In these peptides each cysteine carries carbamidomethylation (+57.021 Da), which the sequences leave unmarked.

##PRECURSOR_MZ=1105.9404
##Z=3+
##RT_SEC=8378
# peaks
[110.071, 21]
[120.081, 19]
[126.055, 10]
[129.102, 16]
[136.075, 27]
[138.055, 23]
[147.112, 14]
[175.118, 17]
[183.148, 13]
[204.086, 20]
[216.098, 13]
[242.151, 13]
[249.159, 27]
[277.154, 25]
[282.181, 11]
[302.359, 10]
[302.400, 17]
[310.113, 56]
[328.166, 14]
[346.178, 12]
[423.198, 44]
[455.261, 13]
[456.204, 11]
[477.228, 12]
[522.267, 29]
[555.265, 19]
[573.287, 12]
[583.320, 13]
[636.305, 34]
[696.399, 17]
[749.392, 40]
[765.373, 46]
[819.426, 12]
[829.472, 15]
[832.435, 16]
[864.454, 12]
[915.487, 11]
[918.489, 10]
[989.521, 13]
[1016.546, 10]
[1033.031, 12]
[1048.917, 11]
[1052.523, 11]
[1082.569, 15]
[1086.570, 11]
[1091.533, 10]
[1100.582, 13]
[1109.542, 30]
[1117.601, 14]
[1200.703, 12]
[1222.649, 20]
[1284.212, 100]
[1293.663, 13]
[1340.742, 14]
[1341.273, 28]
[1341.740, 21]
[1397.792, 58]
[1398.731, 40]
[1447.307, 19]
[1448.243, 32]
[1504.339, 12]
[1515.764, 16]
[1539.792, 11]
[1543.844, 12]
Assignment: DGHLVNLPVSLLVEGDIIALRPGQESFASLR
Assignment confidence: 0.90
Not ruled out: n/a
Modifications: none
Molecular formula: C148H243N41O45
Monoisotopic mass: 3314.7987 Da
Precursor error: +0.2 ppm
Intensity explained: 34%
Cleavages seen: 10 of 30
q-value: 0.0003
Measured neutral mass: 3314.799 Da
What each peak is: 1284.212 y24++, 310.113 b3+, 423.198 b4+, 749.392 b7+, 636.305 b6+, 522.267 b5+, 110.071 immonium H, 1447.307 y27++, 120.081 immonium F, 175.118 y1+, 829.472 y15++, 1340.742 y25++, 1543.844 b15+, 915.487 y17++, 1091.533 y10+

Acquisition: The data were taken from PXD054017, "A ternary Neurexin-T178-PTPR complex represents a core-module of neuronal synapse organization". Species listed for the study: Mus musculus and Rattus norvegicus. Recorded for this sample: material: brain membrane fraction; treatment: none (input membranes); method: Q Exactive HF-X, HCD top25. Protease used: trypsin. Fragmented by HCD.